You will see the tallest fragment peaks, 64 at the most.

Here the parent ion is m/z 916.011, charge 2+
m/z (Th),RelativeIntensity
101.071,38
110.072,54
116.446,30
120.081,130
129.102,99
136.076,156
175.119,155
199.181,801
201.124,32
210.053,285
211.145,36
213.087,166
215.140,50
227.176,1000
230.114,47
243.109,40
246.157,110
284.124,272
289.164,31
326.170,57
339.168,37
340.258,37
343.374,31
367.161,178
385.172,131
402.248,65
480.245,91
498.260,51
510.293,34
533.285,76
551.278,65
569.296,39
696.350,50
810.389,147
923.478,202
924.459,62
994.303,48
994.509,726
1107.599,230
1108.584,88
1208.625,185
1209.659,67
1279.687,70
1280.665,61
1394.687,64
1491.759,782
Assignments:
mz,ion
136.076,Y immonium
175.119,y1
199.181,a2
211.145,internal LP
213.087,internal PD
215.140,internal TI
227.176,b2
284.124,internal PDA
289.164,y2
326.170,internal LPD
340.258,b3
385.172,internal PDAT
402.248,y3
533.285,y4
569.296,internal PDATIA
696.350,y5
810.389,y6
923.478,y7
994.509,y8
1107.599,y9
1208.625,y10
1279.687,y11
1394.687,y12
1491.759,y13
First choice: IILPDATIALNYMLNR
Certainty: 0.99
Modified residues: none
Elemental formula: C83H139N21O23S
Calculated mass: 1830.0073 Da
Taxon: Bacillus subtilis
Residues the ladder does not order: none

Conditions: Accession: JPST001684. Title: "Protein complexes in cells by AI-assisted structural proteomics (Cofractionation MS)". The sample is from Bacillus subtilis subsp. subtilis str. 168. The sample: strain: 168. Protease: trypsin. The mass spectrometer was Q Exactive.